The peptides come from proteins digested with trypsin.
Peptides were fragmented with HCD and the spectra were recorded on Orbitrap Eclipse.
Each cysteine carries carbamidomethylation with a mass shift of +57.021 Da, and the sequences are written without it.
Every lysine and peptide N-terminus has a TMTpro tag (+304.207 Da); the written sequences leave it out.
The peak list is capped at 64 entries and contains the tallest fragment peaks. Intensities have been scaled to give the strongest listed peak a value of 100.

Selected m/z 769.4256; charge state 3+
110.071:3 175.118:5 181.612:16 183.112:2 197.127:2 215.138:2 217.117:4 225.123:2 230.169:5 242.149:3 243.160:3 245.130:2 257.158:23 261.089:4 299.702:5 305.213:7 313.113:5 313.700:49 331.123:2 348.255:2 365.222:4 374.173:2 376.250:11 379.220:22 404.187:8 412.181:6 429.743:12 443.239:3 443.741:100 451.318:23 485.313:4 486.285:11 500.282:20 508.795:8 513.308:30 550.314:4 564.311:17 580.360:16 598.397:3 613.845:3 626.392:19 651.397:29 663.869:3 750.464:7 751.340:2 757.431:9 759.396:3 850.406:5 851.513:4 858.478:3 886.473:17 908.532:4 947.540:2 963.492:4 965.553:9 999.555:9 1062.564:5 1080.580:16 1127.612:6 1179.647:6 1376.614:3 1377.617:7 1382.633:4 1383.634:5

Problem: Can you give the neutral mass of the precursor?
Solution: Computed: 2305.255 Da. Method: (m/z − 1.00728) × 3.

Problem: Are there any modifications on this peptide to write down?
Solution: Affirmative: deamidation on N9.

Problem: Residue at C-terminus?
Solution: Lysine, symbol K.

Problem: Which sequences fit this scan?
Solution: AHLMEIQVN[Deamidated]GGTVAEK [near certain]

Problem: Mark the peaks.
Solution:
- 110.071: immonium H
- 242.149: int IQ
- 245.130: int LM
- 257.158: b2²⁺
- 261.089: int ME
- 305.213: intact tag
- 313.700: b3²⁺
- 331.123: int N[Deamidated]GGT
- 348.255: a1
- 374.173: int LME
- 376.250: b1
- 379.220: b4²⁺
- 443.741: b5²⁺
- 451.318: y1
- 485.313: a2
- 500.282: b6²⁺
- 513.308: b2
- 564.311: b7²⁺
- 580.360: y2
- 598.397: a3
- 613.845: b8²⁺
- 626.392: b3
- 651.397: y3
- 750.464: y4
- 757.431: b4
- 851.513: y5
- 858.478: a5
- 886.473: b5
- 908.532: y6
- 947.540: y7-H2O
- 965.553: y7
- 999.555: b6
- 1062.564: y8-H2O
- 1080.580: y8
- 1127.612: b7
- 1179.647: y9